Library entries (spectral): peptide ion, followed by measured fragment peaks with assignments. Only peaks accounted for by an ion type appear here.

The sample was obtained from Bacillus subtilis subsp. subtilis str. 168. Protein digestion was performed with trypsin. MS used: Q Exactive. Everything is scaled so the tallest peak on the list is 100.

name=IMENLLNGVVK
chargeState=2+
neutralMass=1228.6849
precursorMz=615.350
m/e	Rel. Int. (%)	Ion
104.054	8	Imm-M
129.102	23	y1-H2O
130.086	14	y1-NH3
147.113	13	y1
217.137	100	a2
245.131	21	b2
246.182	9	y2
271.141	5	NGV internal
375.134	5	MEN internal
402.271	11	y4
516.314	20	y5
629.400	24	y6
742.484	9	y7
856.533	15	y8
968.543	11	y9-NH3
985.572	39	y9
$$$$
How sure: 0.99

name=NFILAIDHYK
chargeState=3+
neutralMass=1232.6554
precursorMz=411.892
m/e	Rel. Int. (%)	Ion
110.071	17	Imm-H
120.081	100	Imm-F
129.103	20	y1-H2O
130.087	12	y1-NH3
136.076	4	Imm-Y
147.113	25	y1
234.124	34	a2
245.093	7	b2-NH3
262.119	5	b2
310.176	7	y2
366.179	7	IDH internal
416.155	5	DHY internal
437.217	6	AIDH internal
447.237	24	y3
562.263	16	y4
657.338	3	y5-H2O
675.344	14	y5
746.380	28	y6
859.461	5	y7
$$$$
How sure: 0.99

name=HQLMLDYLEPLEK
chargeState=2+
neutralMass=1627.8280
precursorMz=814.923
m/e	Rel. Int. (%)	Ion
110.072	33	Imm-H
129.103	9	y1-H2O
130.086	5	y1-NH3
136.076	7	Imm-Y
147.113	13	y1
183.149	6	PL-CO internal
211.145	5	PL internal
215.139	3	LE-CO internal
242.149	3	QL internal
243.135	3	LE internal
248.115	3	b2-H2O
249.098	16	b2-NH3
258.145	6	y2-H2O
266.125	50	b2
276.156	10	y2
340.187	8	LEP internal
361.197	8	b3-H2O
379.207	9	b3
486.293	45	y4
510.251	8	b4
597.320	2	y5-H2O
615.336	5	y5
623.333	5	b5
728.419	2	y6
737.384	2	y12-H2O²⁺
738.366	8	b6
746.390	2	y12²⁺
891.481	9	y7
901.422	3	b7
1006.510	10	y8
1014.510	4	b8
1119.586	8	y9
1143.552	24	b9
1250.637	12	y10
1363.720	31	y11
1491.769	4	y12
1628.837	100	precursor
$$$$
How sure: 0.99